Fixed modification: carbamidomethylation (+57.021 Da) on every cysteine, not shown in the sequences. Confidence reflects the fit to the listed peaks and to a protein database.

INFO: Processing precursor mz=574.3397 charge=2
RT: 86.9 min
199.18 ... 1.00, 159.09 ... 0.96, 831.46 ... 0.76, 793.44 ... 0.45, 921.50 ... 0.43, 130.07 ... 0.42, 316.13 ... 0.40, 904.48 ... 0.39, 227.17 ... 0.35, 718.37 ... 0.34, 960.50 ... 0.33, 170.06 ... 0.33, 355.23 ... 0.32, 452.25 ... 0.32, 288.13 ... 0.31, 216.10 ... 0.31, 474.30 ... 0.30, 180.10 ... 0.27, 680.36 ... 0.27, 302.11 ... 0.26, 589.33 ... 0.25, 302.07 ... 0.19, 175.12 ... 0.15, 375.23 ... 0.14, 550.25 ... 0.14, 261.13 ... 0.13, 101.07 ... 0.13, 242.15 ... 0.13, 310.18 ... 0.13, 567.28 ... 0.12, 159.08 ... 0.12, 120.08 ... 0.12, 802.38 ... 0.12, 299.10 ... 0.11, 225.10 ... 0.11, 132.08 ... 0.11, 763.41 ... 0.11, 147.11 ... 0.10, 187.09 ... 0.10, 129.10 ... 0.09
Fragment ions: 147.11 (y1 +K) | 310.18 (y2 +Y) | 567.28 (y4 +QE) | 680.36 (y5 +L) | 793.44 (y6 +L) | 921.50 (y7 +Q) | 227.17 (b2 +LL) | 355.23 (b3 +Q) | 129.10 (y1-18) | 550.25 (y4-17) | 904.48 (y7-17) | 452.25 (y7-18^2+) | 199.18 (a2) | 101.07 (Q immonium)
Shortlist:
- LLQLLQEYK, probability 99%
Modified residues: none
Formula: C54H90N12O15
Precursor mass error: -0.0 ppm
Explained intensity: 38%
Protein's organism: Liquorilactobacillus hordei
Neutral mass: 1146.665 Da
Likely also present: WELEDVSLR/2 at m/z 573.79, with 175.12 (y1) | 316.13 (b2) | 375.23 (y3) | 474.30 (y4) | 589.33 (y5) | 718.37 (y6) | 831.46 (y7) | 960.50 (y8)

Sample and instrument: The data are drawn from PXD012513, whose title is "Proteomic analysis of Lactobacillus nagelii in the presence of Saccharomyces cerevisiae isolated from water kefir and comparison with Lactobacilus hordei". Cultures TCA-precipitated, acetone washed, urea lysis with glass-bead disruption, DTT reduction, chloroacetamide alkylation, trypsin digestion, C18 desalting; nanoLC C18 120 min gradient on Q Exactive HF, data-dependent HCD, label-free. Sample details: organism: Liquorilactobacillus hordei; strain: TMW 1.1822; material: whole culture cells; treatment: none (single culture); time: 10 hour; medium: water kefir medium. Enzyme used for proteolysis: trypsin. Instrument: Q Exactive HF; fragmentation: HCD.